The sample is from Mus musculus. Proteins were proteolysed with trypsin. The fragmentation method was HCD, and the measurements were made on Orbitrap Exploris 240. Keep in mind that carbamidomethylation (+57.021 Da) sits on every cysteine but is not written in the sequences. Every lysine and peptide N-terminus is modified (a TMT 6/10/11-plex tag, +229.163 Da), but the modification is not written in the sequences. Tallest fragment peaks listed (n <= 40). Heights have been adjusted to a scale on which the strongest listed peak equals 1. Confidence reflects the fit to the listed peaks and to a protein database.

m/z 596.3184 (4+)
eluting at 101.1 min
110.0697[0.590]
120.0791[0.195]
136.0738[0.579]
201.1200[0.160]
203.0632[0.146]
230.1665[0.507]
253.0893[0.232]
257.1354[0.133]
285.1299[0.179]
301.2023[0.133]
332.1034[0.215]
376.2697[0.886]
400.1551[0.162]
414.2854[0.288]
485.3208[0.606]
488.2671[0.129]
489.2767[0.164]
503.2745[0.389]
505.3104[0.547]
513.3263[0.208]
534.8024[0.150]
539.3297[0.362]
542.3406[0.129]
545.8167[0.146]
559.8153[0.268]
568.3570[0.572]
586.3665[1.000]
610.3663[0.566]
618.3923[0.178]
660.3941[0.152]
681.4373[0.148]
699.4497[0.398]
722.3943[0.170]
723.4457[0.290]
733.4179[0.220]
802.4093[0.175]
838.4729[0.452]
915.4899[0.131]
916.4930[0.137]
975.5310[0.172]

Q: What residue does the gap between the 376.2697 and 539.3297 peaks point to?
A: Measured gap 163.0600 versus residue mass 163.0633: a match to tyrosine (Y).

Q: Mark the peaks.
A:
110.0697: H immonium
120.0791: F immonium
136.0738: Y immonium
203.0632: internal SD
230.1665: cleaved tag
253.0893: internal HD
257.1354: internal FH-CO
285.1299: internal FH
301.2023: b1
332.1034: internal SDE
376.2697: y1
400.1551: internal FHD
414.2854: b2
485.3208: b3
488.2671: y6^2+
539.3297: y2
568.3570: b4-H2O
586.3665: b4
610.3663: y3
681.4373: b5-H2O
699.4497: b5
723.4457: y4
838.4729: y5
975.5310: y6

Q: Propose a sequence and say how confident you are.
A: AIATLMSDEVFHDIAYK (near certain, 99%)

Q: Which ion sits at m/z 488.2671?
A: The ion y6^2+ gives the peak at m/z 488.2671; it corresponds to the last 6 residues (HDIAYK), charge 2+.

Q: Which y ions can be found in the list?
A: y1, y2, y3, y4, y5 and y6.

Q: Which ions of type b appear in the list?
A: b1, b2, b3, b4 and b5.